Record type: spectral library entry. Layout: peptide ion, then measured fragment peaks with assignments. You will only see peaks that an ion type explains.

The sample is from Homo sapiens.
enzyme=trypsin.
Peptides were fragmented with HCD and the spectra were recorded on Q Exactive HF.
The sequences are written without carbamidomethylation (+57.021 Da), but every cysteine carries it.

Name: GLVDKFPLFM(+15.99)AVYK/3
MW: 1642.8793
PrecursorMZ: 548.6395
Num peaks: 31
120.0815 437 immonium F
129.1030 505 y1-18
130.0873 65 y1-17
136.0766 102 immonium Y
143.1185 999 a2
147.1133 97 y1
171.1134 241 b2
185.1672 75 int. LV-28
213.1616 48 int. LV
215.1025 38 int. VD
244.1296 131 int. DK
270.1857 41 b3
310.1791 154 y2
370.2094 41 b7-18(2+)
391.2022 146 int. DKF
409.2412 42 y3
462.2703 45 y4-18
480.2809 84 y4
490.2693 249 int. VDKF
492.7647 62 y8(2+)
576.2871 53 int. PLFM(+15.99)A
627.3124 122 y5
642.3654 43 b6-18
660.3755 181 b6
675.3578 80 int. PLFM(+15.99)AV
710.3928 133 y6-64
774.3929 189 y6
870.5029 64 b8
887.4718 59 y7
984.5303 446 y8
1131.5991 76 y9
Confidence: firm